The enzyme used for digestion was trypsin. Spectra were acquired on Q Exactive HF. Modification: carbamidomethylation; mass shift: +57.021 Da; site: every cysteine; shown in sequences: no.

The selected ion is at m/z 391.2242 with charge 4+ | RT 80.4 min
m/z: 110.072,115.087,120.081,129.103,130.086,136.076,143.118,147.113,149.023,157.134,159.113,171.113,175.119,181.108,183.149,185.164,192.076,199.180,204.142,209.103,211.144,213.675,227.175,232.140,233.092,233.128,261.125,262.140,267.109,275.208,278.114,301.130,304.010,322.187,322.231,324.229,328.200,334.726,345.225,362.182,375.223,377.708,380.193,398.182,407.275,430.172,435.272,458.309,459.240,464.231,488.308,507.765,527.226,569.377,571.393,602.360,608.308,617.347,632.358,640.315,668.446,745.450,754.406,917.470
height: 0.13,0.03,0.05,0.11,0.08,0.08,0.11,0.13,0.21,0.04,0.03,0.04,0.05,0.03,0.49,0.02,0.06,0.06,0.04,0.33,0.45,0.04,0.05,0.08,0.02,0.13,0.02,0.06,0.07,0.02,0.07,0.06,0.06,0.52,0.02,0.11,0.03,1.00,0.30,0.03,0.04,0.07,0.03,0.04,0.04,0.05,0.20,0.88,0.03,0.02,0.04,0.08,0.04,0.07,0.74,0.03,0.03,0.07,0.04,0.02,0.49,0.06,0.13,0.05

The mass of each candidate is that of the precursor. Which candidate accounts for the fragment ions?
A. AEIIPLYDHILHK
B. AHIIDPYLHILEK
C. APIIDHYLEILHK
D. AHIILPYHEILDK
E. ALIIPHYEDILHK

AHIILPYHEILDK, candidate D. Matching b and y ions: 1 for A, 4 for B, 1 for C, 13 for D and 5 for E.

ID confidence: 0.99
Fragment assignments:
* 322.187 = b(3)
* 209.103 = b(2)
* 435.272 = b(4)
* 754.406 = y(6)
* 147.113 = y(1)
* 110.072 = Imm-H
* 129.103 = y(1)-H2O
* 130.086 = y(1)-NH3
* 507.765 = y(8)²⁺
* 136.076 = Imm-Y
* 377.708 = y(6)²⁺
* 617.347 = y(5)
* 262.140 = y(2)
* 917.470 = y(7)
* 430.172 = internal YHE
* 398.182 = internal PYH
* 375.223 = y(3)
* 488.308 = y(4)
* 527.226 = internal PYHE
* 407.275 = a(4)
* 459.240 = y(7)²⁺
* 380.193 = internal HEI
* 362.182 = internal HEI-H2O
* 181.108 = a(2)
Another precursor seems to contribute: IPLIIGR (2+), giving y(1) 175.119, b(2) 211.144, y(2) 232.140, b(3) 324.229, y(3) 345.225, y(4) 458.309, y(5) 571.393, y(6) 668.446